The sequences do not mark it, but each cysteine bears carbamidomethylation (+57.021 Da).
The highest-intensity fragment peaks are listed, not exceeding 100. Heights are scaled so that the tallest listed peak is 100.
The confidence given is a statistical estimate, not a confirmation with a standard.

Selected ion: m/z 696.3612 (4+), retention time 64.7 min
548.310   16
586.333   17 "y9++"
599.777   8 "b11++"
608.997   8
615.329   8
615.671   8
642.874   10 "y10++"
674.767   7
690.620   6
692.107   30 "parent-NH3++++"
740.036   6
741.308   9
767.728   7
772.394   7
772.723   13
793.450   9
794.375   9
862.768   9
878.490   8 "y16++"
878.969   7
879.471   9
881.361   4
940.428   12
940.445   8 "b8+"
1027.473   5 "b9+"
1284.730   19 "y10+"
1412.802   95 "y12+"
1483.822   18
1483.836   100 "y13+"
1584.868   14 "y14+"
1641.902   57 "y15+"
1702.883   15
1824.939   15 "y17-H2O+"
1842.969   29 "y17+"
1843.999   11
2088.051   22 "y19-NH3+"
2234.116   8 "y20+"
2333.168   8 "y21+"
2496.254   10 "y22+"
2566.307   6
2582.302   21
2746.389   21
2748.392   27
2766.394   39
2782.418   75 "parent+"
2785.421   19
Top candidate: AKSYVEDFSNGTAGALCKRPWAVVR
Match confidence: 90%
PTMs: only the fixed ones
Chemical formula: C123H192N36O36S
Calculated monoisotopic mass: 2781.4021 Da
Mass error: +4.9 ppm
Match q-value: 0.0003

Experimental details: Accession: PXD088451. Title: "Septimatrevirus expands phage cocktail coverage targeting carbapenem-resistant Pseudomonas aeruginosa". Digestion enzyme: trypsin. For these measurements the instrument was timsTOF HT.